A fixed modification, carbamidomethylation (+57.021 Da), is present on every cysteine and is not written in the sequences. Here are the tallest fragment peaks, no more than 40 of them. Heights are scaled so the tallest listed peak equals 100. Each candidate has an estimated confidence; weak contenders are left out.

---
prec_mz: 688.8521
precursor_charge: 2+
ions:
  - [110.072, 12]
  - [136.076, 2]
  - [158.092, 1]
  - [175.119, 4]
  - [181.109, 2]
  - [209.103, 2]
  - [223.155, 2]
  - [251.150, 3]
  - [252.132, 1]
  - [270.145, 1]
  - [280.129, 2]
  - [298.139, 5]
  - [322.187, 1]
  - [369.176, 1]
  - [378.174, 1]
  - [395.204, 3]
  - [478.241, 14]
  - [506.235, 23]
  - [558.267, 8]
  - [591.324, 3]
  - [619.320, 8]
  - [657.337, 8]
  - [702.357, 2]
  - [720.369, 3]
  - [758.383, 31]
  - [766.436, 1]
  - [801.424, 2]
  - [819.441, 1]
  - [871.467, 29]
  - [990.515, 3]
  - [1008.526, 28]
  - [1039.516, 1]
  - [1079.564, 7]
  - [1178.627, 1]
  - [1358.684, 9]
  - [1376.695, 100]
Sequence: (pyro)-QSVAHLTVYGYR
Probability correct: 0.99
PTMs: cyclisation to pyroglutamate on the N-terminus
Theoretical neutral mass: 1375.6884 Da
Precursor error: +0.9 ppm
Bonds covered: 10 of 11
Measured neutral mass: 1375.690 Da
Order not shown by the fragments: Q1-S2
Fragment matches: 110.072: imm H, 136.076: imm Y, 158.092: y1-NH3+, 175.119: y1+, 181.109: int(AH-CO), 209.103: int(AH), 223.155: int(HL-CO), 251.150: int(HL), 270.145: a3+, 280.129: b3-H2O+, 298.139: b3+, 322.187: int(AHL), 369.176: b4+, 378.174: y3-NH3+, 395.204: y3+, 478.241: a5+, 506.235: b5+, 558.267: y4+, 591.324: a6+, 619.320: b6+, 657.337: y5+, 702.357: b7-H2O+, 720.369: b7+, 758.383: y6+, 801.424: b8-H2O+, 819.441: b8+, 871.467: y7+, 990.515: y8-H2O+, 1008.526: y8+, 1039.516: b10+, 1079.564: y9+, 1178.627: y10+, 1376.695: parent+

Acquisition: The biological source of the sample is Arabidopsis thaliana. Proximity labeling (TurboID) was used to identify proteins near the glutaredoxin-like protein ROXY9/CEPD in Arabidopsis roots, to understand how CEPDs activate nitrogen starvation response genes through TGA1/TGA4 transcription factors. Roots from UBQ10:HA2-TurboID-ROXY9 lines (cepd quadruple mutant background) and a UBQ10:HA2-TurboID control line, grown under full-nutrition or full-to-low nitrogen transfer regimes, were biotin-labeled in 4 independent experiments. Experimental condition: strain: Col-0; material: root; treatment: biotin 150 µM, 1 h; extract: streptavidin pull-down of biotinylated proteins. Proteins were subjected to digestion with trypsin. Data were collected on Q Exactive HF. The peak lists were processed by MaxQuant, which moves fragments of known charge to their 1+ m/z.